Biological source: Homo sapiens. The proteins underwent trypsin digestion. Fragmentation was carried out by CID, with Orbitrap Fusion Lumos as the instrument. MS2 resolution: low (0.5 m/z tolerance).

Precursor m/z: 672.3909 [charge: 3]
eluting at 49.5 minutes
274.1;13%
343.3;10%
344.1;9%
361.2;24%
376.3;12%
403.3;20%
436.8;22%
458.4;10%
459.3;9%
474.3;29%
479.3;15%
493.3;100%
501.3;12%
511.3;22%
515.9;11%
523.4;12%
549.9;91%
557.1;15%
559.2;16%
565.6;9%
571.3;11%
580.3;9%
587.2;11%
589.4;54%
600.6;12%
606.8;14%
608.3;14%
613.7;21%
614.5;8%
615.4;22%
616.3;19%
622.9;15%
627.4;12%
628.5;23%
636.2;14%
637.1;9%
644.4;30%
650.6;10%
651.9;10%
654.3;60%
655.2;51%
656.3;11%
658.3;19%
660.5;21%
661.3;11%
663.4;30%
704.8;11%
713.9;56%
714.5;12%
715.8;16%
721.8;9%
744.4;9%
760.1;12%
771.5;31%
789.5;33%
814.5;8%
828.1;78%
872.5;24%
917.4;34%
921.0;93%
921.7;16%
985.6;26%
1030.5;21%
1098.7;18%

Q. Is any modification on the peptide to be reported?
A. Yes, this peptide carries a TMT 6/10/11-plex tag on the N-terminus.

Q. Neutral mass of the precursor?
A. It comes to 2014.151 Da, via (m/z − 1.00728) × 3.

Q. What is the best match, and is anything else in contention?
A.
- (tmt)-LSSVQQILQLSDLWR: 0.99

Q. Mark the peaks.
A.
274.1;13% unassigned
343.3;10% b1
344.1;9% unassigned
361.2;24% y2
376.3;12% unassigned
403.3;20% unassigned
436.8;22% unassigned
458.4;10% unassigned
459.3;9% unassigned
474.3;29% y3
479.3;15% unassigned
493.3;100% b7^2+
501.3;12% unassigned
511.3;22% unassigned
515.9;11% y8^2+
523.4;12% unassigned
549.9;91% b8^2+
557.1;15% unassigned
559.2;16% unassigned
565.6;9% unassigned
571.3;11% y4-H2O
580.3;9% unassigned
587.2;11% unassigned
589.4;54% y4
600.6;12% unassigned
606.8;14% unassigned
608.3;14% unassigned
613.7;21% unassigned
614.5;8% unassigned
615.4;22% unassigned
616.3;19% unassigned
622.9;15% unassigned
627.4;12% unassigned
628.5;23% unassigned
636.2;14% y10^2+
637.1;9% unassigned
644.4;30% unassigned
650.6;10% unassigned
651.9;10% unassigned
654.3;60% unassigned
655.2;51% unassigned
656.3;11% unassigned
658.3;19% y5-H2O
660.5;21% unassigned
661.3;11% unassigned
663.4;30% unassigned
704.8;11% unassigned
713.9;56% b11^2+
714.5;12% unassigned
715.8;16% unassigned
721.8;9% unassigned
744.4;9% b5
760.1;12% unassigned
771.5;31% b12^2+
789.5;33% y6
814.5;8% unassigned
828.1;78% b13^2+
872.5;24% b6
917.4;34% y7
921.0;93% b14^2+
921.7;16% unassigned
985.6;26% b7
1030.5;21% y8
1098.7;18% b8